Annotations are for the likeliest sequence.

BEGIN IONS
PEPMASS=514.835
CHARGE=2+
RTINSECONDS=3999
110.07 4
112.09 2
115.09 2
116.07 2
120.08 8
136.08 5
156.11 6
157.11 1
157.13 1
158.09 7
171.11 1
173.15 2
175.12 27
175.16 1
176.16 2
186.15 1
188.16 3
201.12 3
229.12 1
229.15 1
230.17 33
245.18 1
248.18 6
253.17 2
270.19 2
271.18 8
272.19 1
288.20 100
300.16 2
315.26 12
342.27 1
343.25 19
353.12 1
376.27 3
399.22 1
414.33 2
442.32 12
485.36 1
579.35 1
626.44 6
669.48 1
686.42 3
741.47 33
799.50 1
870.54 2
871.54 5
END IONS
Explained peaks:
y2 288.20
tag ion 230.17
b5 741.47
y1 175.12
b1 343.25
b2 442.32
a1 315.26
y2-NH3 271.18
y1-NH3 158.09
b4 626.44
y6 686.42
internal-LD-CO 201.12
imm R-NH3 112.09
internal-ALD 300.16
y2-H2O 270.19
a2 414.33
internal-VA 171.11
internal-LD 229.12
y1-H2O 157.11
internal-VALD 399.22
a3 485.36
Peptide: (tmt)-IVALDLR [good, 90%]
PTMs: a TMT 6/10/11-plex tag on the N-terminus | Elemental formula: C44[13C]4H86N11[15N]O12 | Calculated mass: 1027.6593 Da | Bonds covered: 5 of 6 | Organism: Mus musculus | Observed mass: 1027.655 Da

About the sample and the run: Origin (species): Mus musculus. Sample details: material: CD4+ T cell blasts; extract: streptavidin affinity purification; mixed: p110δ-AviTag vs control pull-down, unstimulated vs TCR-stimulated. Protease: trypsin. Fragmentation: HCD; instrument: Q Exactive Plus.